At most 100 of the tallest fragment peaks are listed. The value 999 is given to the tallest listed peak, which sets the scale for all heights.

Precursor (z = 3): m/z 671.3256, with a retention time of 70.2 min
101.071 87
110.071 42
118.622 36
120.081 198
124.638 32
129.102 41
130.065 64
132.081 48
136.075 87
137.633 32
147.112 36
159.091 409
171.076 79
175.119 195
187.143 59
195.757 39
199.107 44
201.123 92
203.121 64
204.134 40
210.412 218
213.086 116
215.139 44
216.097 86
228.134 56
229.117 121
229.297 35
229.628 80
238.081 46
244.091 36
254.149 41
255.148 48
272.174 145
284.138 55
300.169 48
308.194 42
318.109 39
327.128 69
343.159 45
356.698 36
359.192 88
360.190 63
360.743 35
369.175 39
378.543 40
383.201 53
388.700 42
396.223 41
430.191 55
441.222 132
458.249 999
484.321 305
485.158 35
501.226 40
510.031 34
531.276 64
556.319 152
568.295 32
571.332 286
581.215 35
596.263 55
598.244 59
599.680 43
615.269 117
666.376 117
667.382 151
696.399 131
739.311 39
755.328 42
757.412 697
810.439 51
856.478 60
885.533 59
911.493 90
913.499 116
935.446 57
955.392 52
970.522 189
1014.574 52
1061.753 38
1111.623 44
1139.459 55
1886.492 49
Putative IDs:
- LDNSANPDNTGGVWIPWR (firm, 99%)
Matched intensity: 53%
Backbone bonds with an ion: 12 of 17
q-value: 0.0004
Measured neutral mass: 2010.955 Da
Peak annotations: 458.249 = y3; 757.412 = y5; 159.091 = W immonium; 571.332 = y4; 175.119 = y1; 970.522 = y8; 272.174 = int. WI-CO; 441.222 = y3-NH3; 229.117 = b2; 615.269 = b6; 213.086 = int. PD; 913.499 = y7; 201.123 = a2; 216.097 = int. NT; 229.628 = y3²⁺; 327.128 = int. NPD; 856.478 = y6; 598.244 = b6-NH3; 1139.459 = b12-NH3; 284.138 = int. PW; 430.191 = b4; 300.169 = int. WI; 343.159 = b3; 501.226 = b5

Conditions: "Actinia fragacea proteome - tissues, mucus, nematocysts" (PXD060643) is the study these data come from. The sample derives from Actinia fragacea. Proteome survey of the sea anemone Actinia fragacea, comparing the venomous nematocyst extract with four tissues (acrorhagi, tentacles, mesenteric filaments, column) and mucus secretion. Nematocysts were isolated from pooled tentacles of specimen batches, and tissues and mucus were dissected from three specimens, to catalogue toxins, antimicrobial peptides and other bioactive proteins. Experimental condition: material: nematocysts; extract: SDT buffer protein extract, trypsin digest. Proteolytic enzyme: trypsin. These spectra were measured on Q Exactive HF.